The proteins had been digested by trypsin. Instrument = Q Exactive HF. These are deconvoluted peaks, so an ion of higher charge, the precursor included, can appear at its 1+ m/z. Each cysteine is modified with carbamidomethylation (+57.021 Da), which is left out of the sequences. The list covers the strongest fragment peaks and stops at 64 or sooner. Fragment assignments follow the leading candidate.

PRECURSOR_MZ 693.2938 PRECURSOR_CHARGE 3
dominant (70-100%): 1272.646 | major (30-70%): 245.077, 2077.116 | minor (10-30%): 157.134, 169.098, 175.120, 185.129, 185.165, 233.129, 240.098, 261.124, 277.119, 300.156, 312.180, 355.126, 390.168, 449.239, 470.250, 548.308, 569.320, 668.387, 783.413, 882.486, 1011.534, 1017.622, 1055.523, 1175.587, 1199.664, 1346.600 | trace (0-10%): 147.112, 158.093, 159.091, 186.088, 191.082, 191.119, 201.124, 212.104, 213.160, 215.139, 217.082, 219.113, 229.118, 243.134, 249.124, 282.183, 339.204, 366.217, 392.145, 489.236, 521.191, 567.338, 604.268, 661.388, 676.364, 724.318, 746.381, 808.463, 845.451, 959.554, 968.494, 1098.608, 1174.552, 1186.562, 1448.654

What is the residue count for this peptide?
The peptide has 16 residues.

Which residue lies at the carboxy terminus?
The residue is arginine (R).

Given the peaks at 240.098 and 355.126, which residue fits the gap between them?
They sit 115.028 apart, and that matches aspartate (D) (residue mass 115.027).

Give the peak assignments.
158.09 y1-NH3
175.12 y1
212.10 a2
240.10 b2
312.18 y2
355.13 b3
392.15 internal DEF
449.24 y3
548.31 y4
661.39 y5
724.32 y11++
808.46 y6
968.49 y7
1055.52 y8
1186.56 y9
1346.60 y10

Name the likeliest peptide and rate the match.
{"(pyro)-QQDEFTCMSCFLVHHR": "99%"}

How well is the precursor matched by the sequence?
By calculation the m/z is 693.2941, which means an error of -0.4 ppm.

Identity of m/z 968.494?
Ion y7 is the peak at m/z 968.494: the last 7 residues (CFLVHHR), charge 1+.

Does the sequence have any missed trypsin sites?
Zero missed sites.

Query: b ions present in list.
b2 and b3.